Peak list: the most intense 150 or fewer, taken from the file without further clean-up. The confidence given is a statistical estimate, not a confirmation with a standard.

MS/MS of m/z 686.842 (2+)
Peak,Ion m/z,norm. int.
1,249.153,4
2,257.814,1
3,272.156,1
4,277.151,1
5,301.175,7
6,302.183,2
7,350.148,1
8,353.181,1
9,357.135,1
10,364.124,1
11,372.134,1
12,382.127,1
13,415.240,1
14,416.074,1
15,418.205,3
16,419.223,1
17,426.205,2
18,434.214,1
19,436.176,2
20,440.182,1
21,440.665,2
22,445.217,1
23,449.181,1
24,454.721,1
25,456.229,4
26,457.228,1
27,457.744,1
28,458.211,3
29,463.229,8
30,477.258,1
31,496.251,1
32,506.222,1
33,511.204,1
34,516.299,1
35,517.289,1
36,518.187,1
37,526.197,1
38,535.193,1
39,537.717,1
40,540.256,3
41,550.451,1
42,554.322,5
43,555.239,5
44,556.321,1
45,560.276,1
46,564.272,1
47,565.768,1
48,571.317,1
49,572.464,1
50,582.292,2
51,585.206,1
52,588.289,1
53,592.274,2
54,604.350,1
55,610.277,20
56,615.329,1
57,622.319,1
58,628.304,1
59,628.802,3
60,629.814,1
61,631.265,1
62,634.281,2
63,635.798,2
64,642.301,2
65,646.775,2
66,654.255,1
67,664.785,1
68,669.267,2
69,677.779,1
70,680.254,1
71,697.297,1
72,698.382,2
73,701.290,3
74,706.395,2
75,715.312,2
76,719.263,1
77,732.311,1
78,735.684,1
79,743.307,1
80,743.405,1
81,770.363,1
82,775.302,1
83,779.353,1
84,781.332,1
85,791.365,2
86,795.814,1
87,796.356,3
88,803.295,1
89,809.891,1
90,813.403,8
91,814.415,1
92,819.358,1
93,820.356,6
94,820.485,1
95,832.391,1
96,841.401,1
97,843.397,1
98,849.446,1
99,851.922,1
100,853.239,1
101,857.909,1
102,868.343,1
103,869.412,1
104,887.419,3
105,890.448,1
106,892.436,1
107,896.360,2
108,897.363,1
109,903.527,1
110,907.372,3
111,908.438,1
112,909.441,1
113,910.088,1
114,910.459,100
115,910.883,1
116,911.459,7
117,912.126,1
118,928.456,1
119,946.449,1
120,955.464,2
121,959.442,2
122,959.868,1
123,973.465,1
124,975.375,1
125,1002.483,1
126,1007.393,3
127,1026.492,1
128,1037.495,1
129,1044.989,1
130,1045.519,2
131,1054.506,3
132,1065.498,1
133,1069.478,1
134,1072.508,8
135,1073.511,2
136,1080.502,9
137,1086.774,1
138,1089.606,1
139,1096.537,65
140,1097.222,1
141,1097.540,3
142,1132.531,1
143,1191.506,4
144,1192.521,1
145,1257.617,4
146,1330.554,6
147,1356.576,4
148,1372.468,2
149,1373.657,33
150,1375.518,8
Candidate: LYWPDGSPGVPGK
Assignment confidence: confident
Matched intensity: 47%
Backbone bonds with an ion: 6 of 12
Species: Periconia digitata
Measured neutral mass: 1371.669 Da
Order not fixed by the main ion series: L1-Y2, G6-S7, P8-V10, P11-K13
Ions assigned:
y6: 554.322
y8 +GS: 698.382
y9 +D: 813.403
y10 +P: 910.459
y11 +W: 1096.537
b2 +LY: 277.151
b3 +W: 463.229
b4 +P: 560.276
b7 +DGS: 819.358
b10 +PGV: 1072.508
y10-H2O: 892.436
y11-NH3²⁺: 540.256
b3-H2O: 445.217
b10-H2O: 1054.506
a2: 249.153
a7: 791.365
internal-YW: 350.148
internal-PDGS: 357.135
y10 13C: 911.459
b10 13C: 1073.511
y11 13C: 1097.540

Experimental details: The biological source of the sample is Periconia digitata. Experimental condition: strain: Y3 (CNCM I-4278); material: mycelium. The protein sample was treated with trypsin for digestion. MS used: timsTOF Pro.